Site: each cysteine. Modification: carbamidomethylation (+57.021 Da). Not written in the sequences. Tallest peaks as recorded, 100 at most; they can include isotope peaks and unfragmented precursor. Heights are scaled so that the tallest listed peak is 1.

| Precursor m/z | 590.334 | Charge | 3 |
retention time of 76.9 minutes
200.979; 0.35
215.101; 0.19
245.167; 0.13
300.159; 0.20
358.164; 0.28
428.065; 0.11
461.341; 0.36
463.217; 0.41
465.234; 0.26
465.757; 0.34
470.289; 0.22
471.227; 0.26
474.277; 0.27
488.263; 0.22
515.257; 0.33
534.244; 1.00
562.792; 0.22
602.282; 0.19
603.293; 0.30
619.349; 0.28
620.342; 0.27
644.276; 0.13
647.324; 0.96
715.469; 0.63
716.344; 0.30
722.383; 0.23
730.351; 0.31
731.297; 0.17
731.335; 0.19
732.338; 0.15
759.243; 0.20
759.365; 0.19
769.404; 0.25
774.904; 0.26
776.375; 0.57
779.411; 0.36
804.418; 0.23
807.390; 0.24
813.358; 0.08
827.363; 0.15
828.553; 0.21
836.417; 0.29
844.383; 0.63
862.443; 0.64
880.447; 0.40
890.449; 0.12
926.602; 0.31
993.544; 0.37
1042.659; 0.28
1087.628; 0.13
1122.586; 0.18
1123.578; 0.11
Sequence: IEDLMQNPITGVIVVK (90%)
Mods: none | Calculated mass: 1767.9805 Da | Explained intensity: 16% | Bonds covered: 6 of 15 | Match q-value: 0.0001 | Stretches of unproven order: I1-D3, L4-M5, T10-K16
Assignments: 358.164 b3, 602.282 b5, 715.469 y7, 730.351 b6, 827.363 b7-NH3, 828.553 y8, 844.383 b7

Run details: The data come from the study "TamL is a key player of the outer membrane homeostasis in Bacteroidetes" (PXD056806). Taxonomy: Flavobacterium johnsoniae. The sample: medium: CYE medium. The digest was prepared with trypsin. MS used: timsTOF Pro.